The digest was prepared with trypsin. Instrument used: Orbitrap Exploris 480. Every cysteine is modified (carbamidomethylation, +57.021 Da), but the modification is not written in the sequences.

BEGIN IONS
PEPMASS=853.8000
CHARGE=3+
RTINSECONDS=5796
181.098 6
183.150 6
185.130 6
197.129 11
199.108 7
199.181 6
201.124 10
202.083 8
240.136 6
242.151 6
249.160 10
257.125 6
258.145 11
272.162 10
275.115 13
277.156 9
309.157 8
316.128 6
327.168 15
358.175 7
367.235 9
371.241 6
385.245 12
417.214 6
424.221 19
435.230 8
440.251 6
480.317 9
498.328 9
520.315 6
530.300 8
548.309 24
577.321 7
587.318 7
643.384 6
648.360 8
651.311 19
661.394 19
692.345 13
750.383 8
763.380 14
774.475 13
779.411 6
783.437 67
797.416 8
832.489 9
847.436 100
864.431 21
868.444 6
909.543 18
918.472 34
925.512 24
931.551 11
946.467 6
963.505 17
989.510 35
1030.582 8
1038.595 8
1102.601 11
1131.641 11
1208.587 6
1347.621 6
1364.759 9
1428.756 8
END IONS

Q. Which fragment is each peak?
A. 181.098 [TP-H2O internal]; 185.130 [AL internal]; 197.129 [PV internal]; 199.108 [TP internal]; 201.124 [VT internal]; 240.136 [AAP internal]; 242.151 [LQ internal]; 249.160 [a2]; 257.125 [QQ internal]; 272.162 [SAL internal]; 277.156 [b2]; 309.157 [QTP-H2O internal]; 327.168 [QTP internal]; 358.175 [QQT internal]; 371.241 [y3-CH4SO]; 385.245 [SALL internal]; 417.214 [b4-H2O]; 424.221 [y7++]; 435.230 [b4]; 440.251 [PTQL internal]; 520.315 [a5]; 530.300 [b5-H2O]; 548.309 [b5]; 587.318 [y5-CH4SO]; 643.384 [b6-H2O]; 651.311 [y5]; 661.394 [b6]; 750.383 [y6]; 774.475 [b7]; 783.437 [y7-CH4SO]; 847.436 [y7]; 918.472 [y8]; 925.512 [y9-CH4SO]; 989.510 [y9]; 1038.595 [y10-CH4SO]; 1102.601 [y10]; 1131.641 [b10]; 1364.759 [y13-CH4SO]; 1428.756 [y13]

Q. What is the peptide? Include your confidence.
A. LYSALLLQQTPTQLAAPVTDM[Oxidation]LR (prob. 0.99)

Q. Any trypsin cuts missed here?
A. None.

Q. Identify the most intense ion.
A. m/z 847.436 = y7; the last 7 residues (PVTDMLR), charge 1+.